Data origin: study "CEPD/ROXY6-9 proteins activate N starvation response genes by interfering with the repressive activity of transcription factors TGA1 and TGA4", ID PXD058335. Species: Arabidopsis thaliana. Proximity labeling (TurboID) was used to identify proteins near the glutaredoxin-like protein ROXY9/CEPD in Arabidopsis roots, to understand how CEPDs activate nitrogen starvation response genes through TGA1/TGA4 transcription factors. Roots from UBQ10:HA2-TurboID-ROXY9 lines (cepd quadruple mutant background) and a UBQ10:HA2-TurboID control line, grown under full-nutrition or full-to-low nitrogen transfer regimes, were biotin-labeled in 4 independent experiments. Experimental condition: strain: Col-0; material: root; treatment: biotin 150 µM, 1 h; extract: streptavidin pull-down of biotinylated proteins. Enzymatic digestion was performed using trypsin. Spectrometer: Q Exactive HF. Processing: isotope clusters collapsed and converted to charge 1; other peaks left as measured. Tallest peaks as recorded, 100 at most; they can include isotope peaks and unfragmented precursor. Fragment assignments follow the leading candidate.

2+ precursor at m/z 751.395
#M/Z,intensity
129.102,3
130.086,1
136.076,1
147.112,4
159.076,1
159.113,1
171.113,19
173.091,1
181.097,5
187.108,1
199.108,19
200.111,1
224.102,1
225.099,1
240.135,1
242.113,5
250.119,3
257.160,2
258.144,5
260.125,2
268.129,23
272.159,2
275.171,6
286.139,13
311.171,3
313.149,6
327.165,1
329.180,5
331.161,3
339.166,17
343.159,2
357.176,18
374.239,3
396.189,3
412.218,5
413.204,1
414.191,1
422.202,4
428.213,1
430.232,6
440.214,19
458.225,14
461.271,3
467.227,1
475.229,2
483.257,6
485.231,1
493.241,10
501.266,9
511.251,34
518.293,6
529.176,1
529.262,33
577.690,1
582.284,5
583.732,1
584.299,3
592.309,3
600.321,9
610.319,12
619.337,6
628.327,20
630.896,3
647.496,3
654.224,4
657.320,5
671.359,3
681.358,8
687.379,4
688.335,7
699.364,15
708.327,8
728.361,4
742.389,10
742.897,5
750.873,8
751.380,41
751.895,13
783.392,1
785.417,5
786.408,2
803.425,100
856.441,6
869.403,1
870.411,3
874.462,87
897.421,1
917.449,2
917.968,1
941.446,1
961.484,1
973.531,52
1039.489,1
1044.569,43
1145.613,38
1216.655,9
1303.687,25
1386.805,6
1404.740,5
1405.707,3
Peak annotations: 129.102: y1-H2O; 130.086: y1-NH3; 147.112: y1; 159.076: internal SA; 159.113: internal SV-CO; 171.113: a2; 173.091: internal AT; 181.097: b2-H2O; 187.108: internal SV; 199.108: b2; 200.111: b2 M+1; 242.113: internal TSA-H2O; 257.160: y2-H2O; 258.144: a3; 260.125: internal TSA; 268.129: b3-H2O; 272.159: internal TAV; 275.171: y2; 286.139: b3; 329.180: a4; 331.161: internal SATA; 339.166: b4-H2O; 343.159: internal PSTG; 357.176: b4; 374.239: y3; 430.232: a5; 440.214: b5-H2O; 458.225: b5; 461.271: y4; 501.266: y5-NH3; 511.251: b6-H2O; 518.293: y5; 529.262: b6; 600.321: y13-NH3++; 610.319: b7-H2O; 619.337: y6; 628.327: b7; 681.358: b8-H2O; 699.364: b8; 742.389: prec-H2O++; 742.897: prec-H2O++ M+1; 785.417: y8-H2O; 803.425: y8; 874.462: y9; 973.531: y10; 1044.569: y11; 1145.613: y12; 1216.655: y13; 1303.687: y14; 1404.740: y15
Plausible peptides:
* PTSATAVAPSTGSVQK (confidence 99%)
Mods: none | Calculated monoisotopic mass: 1500.7784 Da | Bonds covered: 14 of 15 | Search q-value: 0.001 | Organism: Arabidopsis thaliana | Order taken from the database: P9-S10